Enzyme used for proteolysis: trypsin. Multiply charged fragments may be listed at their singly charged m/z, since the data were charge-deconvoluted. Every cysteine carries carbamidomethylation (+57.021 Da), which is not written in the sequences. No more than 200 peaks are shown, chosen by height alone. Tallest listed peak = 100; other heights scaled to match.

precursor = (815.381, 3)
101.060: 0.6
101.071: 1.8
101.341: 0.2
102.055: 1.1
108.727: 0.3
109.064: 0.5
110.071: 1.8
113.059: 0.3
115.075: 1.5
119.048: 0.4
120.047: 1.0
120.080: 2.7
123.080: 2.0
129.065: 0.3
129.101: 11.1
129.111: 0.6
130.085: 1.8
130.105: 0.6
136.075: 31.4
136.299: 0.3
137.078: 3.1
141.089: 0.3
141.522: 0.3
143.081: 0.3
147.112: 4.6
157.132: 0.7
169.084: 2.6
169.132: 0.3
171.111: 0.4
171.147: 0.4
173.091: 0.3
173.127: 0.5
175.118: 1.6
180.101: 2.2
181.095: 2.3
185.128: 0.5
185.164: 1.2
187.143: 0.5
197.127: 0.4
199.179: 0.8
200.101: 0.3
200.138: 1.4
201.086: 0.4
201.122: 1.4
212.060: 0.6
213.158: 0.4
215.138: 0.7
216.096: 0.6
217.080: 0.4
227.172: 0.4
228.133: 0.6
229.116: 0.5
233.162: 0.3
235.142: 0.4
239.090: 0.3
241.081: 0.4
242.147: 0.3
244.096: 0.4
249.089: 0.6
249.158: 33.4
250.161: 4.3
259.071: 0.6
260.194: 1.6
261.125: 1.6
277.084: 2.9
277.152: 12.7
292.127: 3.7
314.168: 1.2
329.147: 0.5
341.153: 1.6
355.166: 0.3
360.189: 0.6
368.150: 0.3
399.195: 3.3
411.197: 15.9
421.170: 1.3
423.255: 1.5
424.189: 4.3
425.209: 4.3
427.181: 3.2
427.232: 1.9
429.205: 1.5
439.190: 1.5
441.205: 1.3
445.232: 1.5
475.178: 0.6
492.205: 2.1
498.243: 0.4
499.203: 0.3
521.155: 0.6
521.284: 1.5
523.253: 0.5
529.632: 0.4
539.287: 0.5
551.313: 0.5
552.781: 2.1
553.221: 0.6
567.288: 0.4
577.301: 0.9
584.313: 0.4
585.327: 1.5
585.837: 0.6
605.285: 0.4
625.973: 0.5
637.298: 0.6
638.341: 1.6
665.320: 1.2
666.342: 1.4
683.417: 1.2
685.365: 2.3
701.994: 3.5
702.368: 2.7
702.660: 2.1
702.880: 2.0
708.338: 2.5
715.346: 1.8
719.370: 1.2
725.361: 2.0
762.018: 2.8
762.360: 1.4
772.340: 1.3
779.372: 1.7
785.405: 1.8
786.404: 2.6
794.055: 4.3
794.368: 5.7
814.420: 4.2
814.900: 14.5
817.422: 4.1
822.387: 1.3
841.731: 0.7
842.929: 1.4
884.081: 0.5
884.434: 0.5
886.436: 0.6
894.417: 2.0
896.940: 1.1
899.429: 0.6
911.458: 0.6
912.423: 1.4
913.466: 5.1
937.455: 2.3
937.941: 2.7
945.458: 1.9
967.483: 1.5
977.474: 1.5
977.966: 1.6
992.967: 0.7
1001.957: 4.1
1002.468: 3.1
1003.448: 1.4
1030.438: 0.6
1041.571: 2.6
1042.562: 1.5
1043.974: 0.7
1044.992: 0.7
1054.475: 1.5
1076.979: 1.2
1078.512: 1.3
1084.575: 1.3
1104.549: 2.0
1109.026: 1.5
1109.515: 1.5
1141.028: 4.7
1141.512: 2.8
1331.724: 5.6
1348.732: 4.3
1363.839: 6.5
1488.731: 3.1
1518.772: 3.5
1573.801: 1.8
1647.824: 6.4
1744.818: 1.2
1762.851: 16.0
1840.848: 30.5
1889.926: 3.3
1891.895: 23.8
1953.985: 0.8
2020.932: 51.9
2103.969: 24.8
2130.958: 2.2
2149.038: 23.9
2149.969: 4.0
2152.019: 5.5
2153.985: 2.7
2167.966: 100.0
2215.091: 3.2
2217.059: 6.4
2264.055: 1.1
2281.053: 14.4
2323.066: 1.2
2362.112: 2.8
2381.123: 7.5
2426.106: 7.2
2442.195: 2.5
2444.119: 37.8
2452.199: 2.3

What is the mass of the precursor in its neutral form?
Computed: 2443.121 Da. Method: (m/z − 1.00728) × 3.

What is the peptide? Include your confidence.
{"YLM[Oxidation]EEDEDAYKKQFSQYIK": "99%"}

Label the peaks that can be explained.
101.071 → immonium Q
102.055 → immonium E
120.080 → immonium F
129.101 → y1-18
130.085 → y1-17
130.105 → y1-18 isotope
136.075 → immonium Y
137.078 → immonium Y isotope
147.112 → y1
216.096 → internal-SQ
249.089 → internal-M[Oxidation]E-28
249.158 → a2
250.161 → a2 isotope
259.071 → internal-M[Oxidation]E-18
260.194 → y2
261.125 → internal-LM[Oxidation]
277.084 → internal-M[Oxidation]E
277.152 → b2
292.127 → internal-QY
360.189 → b3-64
423.255 → y3
424.189 → b3
521.284 → y8^2
551.313 → y4
553.221 → b4
585.327 → y9^2
638.341 → y5
785.405 → y6
913.466 → y7
937.455 → y15-18^2
937.941 → y15-17^2
1001.957 → y16-18^2
1002.468 → y16-18^2 isotope
1041.571 → y8
1109.026 → y18-64^2
1141.028 → y18^2
1518.772 → y12
1647.824 → y13
1744.818 → y14-18
1762.851 → y14
1891.895 → y15
2020.932 → y16
2103.969 → y17-64
2149.969 → y17-18
2167.966 → y17
2217.059 → y18-64
2281.053 → y18
2444.119 → p